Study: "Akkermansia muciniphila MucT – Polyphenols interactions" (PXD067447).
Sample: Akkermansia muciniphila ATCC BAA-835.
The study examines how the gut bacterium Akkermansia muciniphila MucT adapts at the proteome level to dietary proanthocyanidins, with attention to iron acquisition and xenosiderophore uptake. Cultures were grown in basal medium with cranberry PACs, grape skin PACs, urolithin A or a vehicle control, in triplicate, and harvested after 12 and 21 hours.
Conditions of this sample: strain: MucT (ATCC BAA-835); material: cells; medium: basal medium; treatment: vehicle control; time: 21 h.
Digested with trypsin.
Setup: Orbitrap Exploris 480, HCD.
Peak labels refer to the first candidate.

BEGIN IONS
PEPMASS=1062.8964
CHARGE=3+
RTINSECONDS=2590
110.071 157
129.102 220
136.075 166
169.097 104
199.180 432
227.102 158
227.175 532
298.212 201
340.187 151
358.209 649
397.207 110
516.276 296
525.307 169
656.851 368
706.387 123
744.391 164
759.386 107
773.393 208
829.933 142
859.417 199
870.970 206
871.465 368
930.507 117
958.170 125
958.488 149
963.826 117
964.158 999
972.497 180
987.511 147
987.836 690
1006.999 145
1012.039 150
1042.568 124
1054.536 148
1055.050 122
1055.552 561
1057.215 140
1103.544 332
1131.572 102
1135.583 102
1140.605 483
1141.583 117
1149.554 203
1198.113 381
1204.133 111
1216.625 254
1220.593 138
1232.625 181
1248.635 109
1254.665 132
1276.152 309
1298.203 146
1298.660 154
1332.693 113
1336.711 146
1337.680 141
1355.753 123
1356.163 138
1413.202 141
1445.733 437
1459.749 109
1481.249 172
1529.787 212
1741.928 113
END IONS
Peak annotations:
358.209  y3 +PNK
516.276  y5 +GT
744.391  y7 +LD
859.417  y8 +D
972.497  y9 +I
1103.544  y10 +M
1216.625  y11 +I
1459.749  y13 +DK
870.970  y16++ +PAI
963.826  y27+++
987.511  y28+++ +A
227.175  b2 +II
298.212  b3 +A
1042.568  b20++
129.102  y1-H2O
199.180  a2
1057.215  parent-NH3+++
340.187  int. PEI
397.207  int. PAID
525.307  int. PAIDK
110.071  Imm-H
871.465  y16++ 13C
Plausible peptides:
1) IIAPEISGHDATLQPAIDKIMIDLDGTPNK - 0.90
Modified residues: none
Molecular formula: C140H232N36O46S
Calculated monoisotopic mass: 3185.6642 Da
Mass error: +1.0 ppm
Share of listed intensity explained: 37%
Bond coverage: 11 of 29
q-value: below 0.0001
Species: Akkermansia muciniphila
Order taken from the database: P4-Q14, P15-I17, D18-K19, L24-D25, G26-T27, P28-K30